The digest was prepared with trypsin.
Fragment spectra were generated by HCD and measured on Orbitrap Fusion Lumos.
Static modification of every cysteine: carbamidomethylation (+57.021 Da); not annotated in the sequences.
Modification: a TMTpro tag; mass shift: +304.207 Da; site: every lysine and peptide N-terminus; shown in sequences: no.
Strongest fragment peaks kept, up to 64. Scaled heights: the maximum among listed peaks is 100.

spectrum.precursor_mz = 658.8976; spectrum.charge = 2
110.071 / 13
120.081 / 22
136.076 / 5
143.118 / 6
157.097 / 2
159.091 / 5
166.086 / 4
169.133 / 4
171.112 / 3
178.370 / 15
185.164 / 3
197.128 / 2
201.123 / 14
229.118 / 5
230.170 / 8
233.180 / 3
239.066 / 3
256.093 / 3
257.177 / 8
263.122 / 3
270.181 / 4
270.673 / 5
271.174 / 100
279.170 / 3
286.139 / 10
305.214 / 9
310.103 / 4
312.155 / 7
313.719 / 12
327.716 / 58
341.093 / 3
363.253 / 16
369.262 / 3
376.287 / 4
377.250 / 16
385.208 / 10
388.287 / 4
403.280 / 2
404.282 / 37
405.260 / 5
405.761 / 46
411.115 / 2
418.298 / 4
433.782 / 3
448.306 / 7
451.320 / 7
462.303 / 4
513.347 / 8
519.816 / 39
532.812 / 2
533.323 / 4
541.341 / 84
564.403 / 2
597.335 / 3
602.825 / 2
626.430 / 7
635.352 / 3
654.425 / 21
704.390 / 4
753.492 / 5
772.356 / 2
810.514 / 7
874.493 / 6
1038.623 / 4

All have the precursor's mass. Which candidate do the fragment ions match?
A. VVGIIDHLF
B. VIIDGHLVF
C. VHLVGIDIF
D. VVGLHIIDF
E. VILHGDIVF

C (VHLVGIDIF). Matched b and y ion counts: 5 for A, 2 for B, 12 for C, 5 for D and 2 for E.

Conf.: 0.99
Ion assignments: 541.34 [b2+], 405.76 [b5++], 519.82 [b7++], 404.28 [b1+], 120.08 [F immonium], 654.43 [b3+], 377.25 [b4++], 201.12 [int(ID-CO)], 110.07 [H immonium], 385.21 [int(VGID)], 286.14 [int(GID)], 305.21 [whole tag], 513.35 [a2+], 810.51 [b5+], 626.43 [a3+], 143.12 [int(GI-CO)], 753.49 [b4+], 229.12 [int(ID)], 1038.62 [b7+], 376.29 [a1+], 462.30 [b6++], 166.09 [y1+], 270.18 [int(LVG)], 171.11 [int(GI)], 279.17 [y2+], 157.10 [int(VG)]